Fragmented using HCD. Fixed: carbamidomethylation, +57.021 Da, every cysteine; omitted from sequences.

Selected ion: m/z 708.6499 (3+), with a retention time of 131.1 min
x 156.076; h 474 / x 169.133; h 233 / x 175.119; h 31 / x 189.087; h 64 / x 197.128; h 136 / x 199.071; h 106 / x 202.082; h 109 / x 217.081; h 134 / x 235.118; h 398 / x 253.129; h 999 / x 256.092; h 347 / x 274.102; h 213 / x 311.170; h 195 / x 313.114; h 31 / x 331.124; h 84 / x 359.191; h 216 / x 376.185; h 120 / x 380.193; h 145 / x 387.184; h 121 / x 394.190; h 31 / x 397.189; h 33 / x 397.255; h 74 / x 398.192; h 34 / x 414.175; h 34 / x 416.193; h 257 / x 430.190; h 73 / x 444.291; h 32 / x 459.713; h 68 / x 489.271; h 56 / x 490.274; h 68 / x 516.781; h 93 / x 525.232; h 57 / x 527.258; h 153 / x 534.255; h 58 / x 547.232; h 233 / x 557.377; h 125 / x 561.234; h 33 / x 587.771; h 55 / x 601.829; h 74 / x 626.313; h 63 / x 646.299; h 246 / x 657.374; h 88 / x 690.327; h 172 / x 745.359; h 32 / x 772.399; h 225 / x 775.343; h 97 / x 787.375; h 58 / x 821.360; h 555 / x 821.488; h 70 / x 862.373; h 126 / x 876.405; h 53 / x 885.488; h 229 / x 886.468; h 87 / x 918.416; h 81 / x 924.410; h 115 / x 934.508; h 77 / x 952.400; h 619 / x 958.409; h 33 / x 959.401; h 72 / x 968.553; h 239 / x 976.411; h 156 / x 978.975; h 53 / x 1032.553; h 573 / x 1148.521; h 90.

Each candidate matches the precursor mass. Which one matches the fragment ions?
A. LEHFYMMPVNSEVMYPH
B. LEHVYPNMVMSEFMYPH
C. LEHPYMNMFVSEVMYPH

The peptide is LEHFYMMPVNSEVMYPH (A). Matched b and y ions: 15 for A, 5 for B and 8 for C.

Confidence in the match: very high, 99%
Peaks accounted for:
156.076 y1
169.133 int PV-CO
189.087 int SE-CO
197.128 int PV
199.071 int SE-H2O
202.082 int NS
217.081 int SE
235.118 y2-H2O
253.129 y2
311.170 int PVN
313.114 int NSE-H2O
331.124 int NSE
380.193 b3
414.175 int EHF
416.193 y3
430.190 int VNSE
525.232 b8 2+
527.258 b4
547.232 y4
626.313 int PVNSEV
646.299 y5
690.327 b5
775.343 y6
821.360 b6
862.373 y7
924.410 a7
952.400 b7
958.409 y8-H2O
959.401 y8-NH3
976.411 y8
1148.521 b9